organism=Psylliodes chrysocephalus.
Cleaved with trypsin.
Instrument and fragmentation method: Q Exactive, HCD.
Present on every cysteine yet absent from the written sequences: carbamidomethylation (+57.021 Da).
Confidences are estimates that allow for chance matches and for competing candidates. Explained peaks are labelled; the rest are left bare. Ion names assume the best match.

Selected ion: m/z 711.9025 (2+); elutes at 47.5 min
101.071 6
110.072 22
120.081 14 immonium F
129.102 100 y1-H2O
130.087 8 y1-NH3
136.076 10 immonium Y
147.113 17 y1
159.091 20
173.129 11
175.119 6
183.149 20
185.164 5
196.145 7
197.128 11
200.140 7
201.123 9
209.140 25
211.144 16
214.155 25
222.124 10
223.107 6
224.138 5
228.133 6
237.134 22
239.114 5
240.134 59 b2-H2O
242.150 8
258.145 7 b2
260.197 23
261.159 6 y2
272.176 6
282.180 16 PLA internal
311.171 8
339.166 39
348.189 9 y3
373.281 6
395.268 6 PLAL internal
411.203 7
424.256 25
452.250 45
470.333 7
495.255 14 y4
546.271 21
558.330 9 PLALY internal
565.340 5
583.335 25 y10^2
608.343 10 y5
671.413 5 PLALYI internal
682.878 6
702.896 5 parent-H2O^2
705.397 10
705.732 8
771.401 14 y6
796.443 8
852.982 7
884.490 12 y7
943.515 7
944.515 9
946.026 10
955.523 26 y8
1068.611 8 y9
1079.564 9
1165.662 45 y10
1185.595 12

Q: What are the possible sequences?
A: EKPLALYIFSNK (firm)